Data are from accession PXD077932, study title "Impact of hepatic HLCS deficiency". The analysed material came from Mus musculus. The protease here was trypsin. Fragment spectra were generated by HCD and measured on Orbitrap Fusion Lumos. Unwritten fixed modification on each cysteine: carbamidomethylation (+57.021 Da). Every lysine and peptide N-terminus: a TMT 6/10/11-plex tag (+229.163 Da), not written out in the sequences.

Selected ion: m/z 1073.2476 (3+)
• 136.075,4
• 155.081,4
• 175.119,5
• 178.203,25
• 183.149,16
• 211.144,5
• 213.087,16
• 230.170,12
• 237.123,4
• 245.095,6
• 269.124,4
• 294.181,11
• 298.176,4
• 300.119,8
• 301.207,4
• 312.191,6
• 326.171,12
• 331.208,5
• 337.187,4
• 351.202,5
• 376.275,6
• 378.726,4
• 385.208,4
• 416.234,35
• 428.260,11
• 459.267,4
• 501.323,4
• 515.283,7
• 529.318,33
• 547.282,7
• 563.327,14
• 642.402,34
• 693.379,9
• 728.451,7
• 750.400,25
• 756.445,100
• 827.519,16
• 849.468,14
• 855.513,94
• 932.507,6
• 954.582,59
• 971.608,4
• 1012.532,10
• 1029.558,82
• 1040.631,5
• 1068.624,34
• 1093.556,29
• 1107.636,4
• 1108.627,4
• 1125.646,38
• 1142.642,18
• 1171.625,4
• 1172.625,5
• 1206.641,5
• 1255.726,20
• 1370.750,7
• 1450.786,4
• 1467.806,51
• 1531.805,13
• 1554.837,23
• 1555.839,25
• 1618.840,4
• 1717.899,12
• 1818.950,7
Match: ADIINVVNGPITYSPDILPM(ox)VGPHQGVR (confidence 0.99)
Chemical formula: C141[13C]4H234N37[15N]O42S
Theoretical neutral mass: 3216.7168 Da
Precursor error: +1.3 ppm
Explained intensity: 90%
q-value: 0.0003
Taxon: Mus musculus
Residues the ladder does not order: P10-Y13, P15-I17, P19-M20, P23-H24, G26-V27
Peak labels:
m/z 136.075: immonium Y
m/z 155.081: internal GP
m/z 175.119: y1
m/z 183.149: internal PI-CO
m/z 211.144: internal PI
m/z 213.087: internal PD
m/z 230.170: cleaved tag
m/z 245.095: internal PM(ox)
m/z 269.124: internal NGP
m/z 294.181: internal PIT-H2O
m/z 300.119: internal SPD
m/z 301.207: b1
m/z 312.191: internal PIT
m/z 326.171: internal PDI
m/z 331.208: y3
m/z 416.234: b2
m/z 459.267: y4
m/z 501.323: a3
m/z 515.283: y10-CH4SO++
m/z 529.318: b3
m/z 547.282: y10++
m/z 642.402: b4
m/z 693.379: y6
m/z 728.451: a5
m/z 750.400: y7
m/z 756.445: b5
m/z 827.519: a6
m/z 849.468: y8
m/z 855.513: b6
m/z 932.507: y9-CH4SO
m/z 954.582: b7
m/z 1029.558: y10-CH4SO
m/z 1040.631: a8
m/z 1068.624: b8
m/z 1093.556: y10
m/z 1107.636: b9-H2O
m/z 1108.627: b9-NH3
m/z 1125.646: b9
m/z 1142.642: y11-CH4SO
m/z 1206.641: y11
m/z 1255.726: y12-CH4SO
m/z 1370.750: y13-CH4SO
m/z 1467.806: y14-CH4SO
m/z 1531.805: y14
m/z 1554.837: y15-CH4SO
m/z 1555.839: y15-CH4SO isotope
m/z 1618.840: y15
m/z 1717.899: y16-CH4SO
m/z 1818.950: y17-CH4SO